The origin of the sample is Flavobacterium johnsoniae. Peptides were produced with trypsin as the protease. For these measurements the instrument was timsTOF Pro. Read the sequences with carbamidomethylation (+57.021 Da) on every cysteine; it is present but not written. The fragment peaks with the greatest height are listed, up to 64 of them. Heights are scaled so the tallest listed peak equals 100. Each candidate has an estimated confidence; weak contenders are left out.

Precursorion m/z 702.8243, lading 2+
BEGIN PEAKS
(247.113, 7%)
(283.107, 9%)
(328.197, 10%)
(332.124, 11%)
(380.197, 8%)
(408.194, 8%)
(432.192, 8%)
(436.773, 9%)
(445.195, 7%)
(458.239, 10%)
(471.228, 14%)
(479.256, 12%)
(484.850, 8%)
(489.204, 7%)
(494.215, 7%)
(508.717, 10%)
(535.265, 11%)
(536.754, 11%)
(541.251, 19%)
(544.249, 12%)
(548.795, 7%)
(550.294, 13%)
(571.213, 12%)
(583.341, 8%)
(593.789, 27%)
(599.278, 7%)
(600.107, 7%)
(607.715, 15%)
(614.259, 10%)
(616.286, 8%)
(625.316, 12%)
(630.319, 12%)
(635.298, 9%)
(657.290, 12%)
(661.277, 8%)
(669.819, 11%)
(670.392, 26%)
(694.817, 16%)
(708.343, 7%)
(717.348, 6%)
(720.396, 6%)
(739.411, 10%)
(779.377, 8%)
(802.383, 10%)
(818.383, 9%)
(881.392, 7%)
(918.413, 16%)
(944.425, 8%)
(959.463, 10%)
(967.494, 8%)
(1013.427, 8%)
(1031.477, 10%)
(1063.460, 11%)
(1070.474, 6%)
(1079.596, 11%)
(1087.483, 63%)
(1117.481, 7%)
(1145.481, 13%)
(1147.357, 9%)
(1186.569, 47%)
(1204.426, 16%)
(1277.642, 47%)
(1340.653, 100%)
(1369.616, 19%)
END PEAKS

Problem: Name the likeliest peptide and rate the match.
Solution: AM[Oxidation]VGNNVSHAM[Oxidation]NK (0.99)

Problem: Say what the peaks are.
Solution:
y(3) +M[Oxidation]NK: 408.194
y(5) +HA: 616.286
y(7) +VS: 802.383
y(10) +GNN: 1087.483
y(10) 2+: 544.249
y(11) +V: 1186.569
y(11) 2+: 593.789
b(5): 489.204
y(9)-NH3: 1013.427
y(10)-NH3: 1070.474

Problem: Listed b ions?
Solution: b5.

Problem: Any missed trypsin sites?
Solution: No missed cleavages.